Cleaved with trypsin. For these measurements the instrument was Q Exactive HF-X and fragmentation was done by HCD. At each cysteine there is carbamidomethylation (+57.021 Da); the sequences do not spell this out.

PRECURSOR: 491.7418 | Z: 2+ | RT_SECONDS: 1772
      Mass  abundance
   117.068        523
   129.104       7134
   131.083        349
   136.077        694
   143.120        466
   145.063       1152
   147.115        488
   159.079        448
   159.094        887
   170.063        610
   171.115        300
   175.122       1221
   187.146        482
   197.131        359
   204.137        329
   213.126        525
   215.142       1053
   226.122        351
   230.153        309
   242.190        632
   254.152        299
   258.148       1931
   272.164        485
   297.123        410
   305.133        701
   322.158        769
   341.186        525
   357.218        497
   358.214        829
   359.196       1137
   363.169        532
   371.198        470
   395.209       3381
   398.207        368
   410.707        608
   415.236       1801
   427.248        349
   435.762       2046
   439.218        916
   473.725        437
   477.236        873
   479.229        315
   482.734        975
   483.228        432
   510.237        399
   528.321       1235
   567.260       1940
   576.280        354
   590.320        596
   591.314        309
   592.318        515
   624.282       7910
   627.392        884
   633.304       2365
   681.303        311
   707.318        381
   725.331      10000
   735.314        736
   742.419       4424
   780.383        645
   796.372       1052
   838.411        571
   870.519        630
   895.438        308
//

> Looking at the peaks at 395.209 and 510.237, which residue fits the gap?
The observed gap, 115.028, agrees with the residue mass of aspartate (D), 115.027.

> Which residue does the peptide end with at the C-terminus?
Arginine, written R.

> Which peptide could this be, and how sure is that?
SGLTGGDGYR, probability 99%

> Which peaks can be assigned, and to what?
117.068  a2
131.083  int TG-CO
136.077  imm. Y
143.120  int GL-CO
145.063  b2
159.079  int TG
171.115  int GL
175.122  y1
187.146  int LT-CO
197.131  int LT-H2O
215.142  int LT
230.153  a3
254.152  int GLT-H2O
258.148  b3
272.164  int GLT
341.186  b4-H2O
359.196  b4
363.169  y7++
395.209  y3
398.207  b5-H2O
410.707  y8-H2O++
439.218  y9-H2O++
482.734  precursor-H2O++
483.228  precursor-NH3++
510.237  y4
567.260  y5
624.282  y6
707.318  y7-H2O
725.331  y7
838.411  y8
895.438  y9

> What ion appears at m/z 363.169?
Ion y7++ is the peak at m/z 363.169: the last 7 residues (TGGDGYR), charge 2+.

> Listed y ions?
y1, y3, y4, y5, y6, y7, y8 and y9.

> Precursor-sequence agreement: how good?
Taking 491.7331 as the calculated m/z, the error equals +17.8 ppm.

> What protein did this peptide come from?
L-serine dehydratase (sdaAA, A0A1D2LXS2, Brochothrix thermosphacta), residues 66 to 75.